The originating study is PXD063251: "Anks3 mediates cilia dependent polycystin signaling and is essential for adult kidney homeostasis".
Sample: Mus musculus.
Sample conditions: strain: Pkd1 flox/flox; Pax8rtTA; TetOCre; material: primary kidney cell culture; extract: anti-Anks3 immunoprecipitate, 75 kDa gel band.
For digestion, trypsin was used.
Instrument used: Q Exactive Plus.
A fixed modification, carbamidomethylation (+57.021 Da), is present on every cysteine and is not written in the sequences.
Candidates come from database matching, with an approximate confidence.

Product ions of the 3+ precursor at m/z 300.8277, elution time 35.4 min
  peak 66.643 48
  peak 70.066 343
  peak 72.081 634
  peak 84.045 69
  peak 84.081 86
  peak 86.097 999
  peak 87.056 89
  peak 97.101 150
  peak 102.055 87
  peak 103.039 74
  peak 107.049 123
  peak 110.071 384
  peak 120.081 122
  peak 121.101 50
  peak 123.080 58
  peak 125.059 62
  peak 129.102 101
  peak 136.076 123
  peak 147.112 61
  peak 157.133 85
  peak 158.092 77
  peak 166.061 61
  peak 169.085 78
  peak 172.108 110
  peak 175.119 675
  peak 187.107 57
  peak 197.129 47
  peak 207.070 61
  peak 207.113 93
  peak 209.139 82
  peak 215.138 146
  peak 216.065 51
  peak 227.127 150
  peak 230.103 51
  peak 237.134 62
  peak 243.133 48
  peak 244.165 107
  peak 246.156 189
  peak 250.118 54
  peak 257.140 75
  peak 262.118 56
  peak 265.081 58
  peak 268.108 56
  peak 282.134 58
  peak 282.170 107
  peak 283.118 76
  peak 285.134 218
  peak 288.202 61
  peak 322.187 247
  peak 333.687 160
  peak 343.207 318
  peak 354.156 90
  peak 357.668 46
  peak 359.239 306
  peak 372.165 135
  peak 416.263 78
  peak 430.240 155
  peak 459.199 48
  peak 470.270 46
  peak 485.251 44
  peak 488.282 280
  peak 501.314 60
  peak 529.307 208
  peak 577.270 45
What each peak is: y1 at 175.119 | V immonium at 72.081 | H immonium at 110.071 | P immonium at 70.066 | y3 at 343.207 | int. FH at 285.134 | y5 at 529.307 | y2 at 246.156 | y6++ at 333.687 | y4 at 430.240 | b3 at 372.165 | F immonium at 120.081 | y3++ at 172.108 | a2 at 207.113 | b3-H2O at 354.156 | int. HV-CO at 209.139 | y1-NH3 at 158.092 | int. FH-CO at 257.140 | int. HV at 237.134 | int. VS at 187.107
Interpretation: SFHVSPAR
Estimated probability: 0.99
Next best: none found
Mods: none
Calculated monoisotopic mass: 899.4613 Da
Share of listed intensity explained: 47%
Protein: Mitotic interactor and substrate of PLK1 (Misp, Q9D279)
Location: 230-237
Neutral mass: 899.461 Da